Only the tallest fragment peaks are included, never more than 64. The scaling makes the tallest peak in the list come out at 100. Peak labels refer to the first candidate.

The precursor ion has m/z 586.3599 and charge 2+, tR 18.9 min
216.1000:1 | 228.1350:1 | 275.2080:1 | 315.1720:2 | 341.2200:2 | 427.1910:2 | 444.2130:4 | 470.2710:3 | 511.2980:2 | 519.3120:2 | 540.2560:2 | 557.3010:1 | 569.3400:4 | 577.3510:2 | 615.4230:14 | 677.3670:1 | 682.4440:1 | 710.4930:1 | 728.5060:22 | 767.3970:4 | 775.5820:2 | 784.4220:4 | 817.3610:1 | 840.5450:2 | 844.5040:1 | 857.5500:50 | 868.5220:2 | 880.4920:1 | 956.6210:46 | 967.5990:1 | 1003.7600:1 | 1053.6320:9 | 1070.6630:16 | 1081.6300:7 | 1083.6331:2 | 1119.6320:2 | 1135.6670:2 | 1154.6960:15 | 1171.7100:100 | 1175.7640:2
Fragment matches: [(275.21, "y2 +KK"), (615.42, "y5 +NIL"), (728.51, "y6 +I"), (857.55, "y7 +E"), (956.62, "y8 +V"), (1070.66, "y9 +N"), (216.10, "b2 +TN"), (315.17, "b3 +V"), (444.21, "b4 +E"), (557.30, "b5 +I"), (784.42, "b7 +NI"), (1053.63, "y9-NH3"), (427.19, "b4-NH3"), (767.40, "b7-NH3"), (880.49, "b8-NH3"), (577.35, "parent-H2O^2"), (1171.71, "parent"), (228.14, "internal IN"), (341.22, "internal INI")]
Match: TNVEINILKK
P(correct): 99%
Other possibilities: none close
Molecular formula: C52H94N14O16 | Matched intensity: 84% | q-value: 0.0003 | Neutral mass: 1170.705 Da

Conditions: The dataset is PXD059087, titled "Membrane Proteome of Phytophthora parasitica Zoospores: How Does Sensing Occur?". Species: Phytophthora nicotianae. The study asks which membrane proteins of Phytophthora parasitica zoospores could mediate environmental sensing, and whether they are polarized between flagella and cell body. Flagella and cell bodies were separated by vortexing, enriched for membrane proteins, gel-fractionated into bands and analysed by label-free LC-MS/MS in four biological replicates per fraction. Sample conditions: material: zoospore flagella membrane fraction; time: zoospore stage; medium: V8 liquid medium, then 2% water agar for 7 days, zoospores released in water; extract: membrane-enriched (Mem-PER), SDS-PAGE gel band in-gel tryptic digest. The peptides come from proteins digested with trypsin. MS/MS acquired on timsTOF Pro.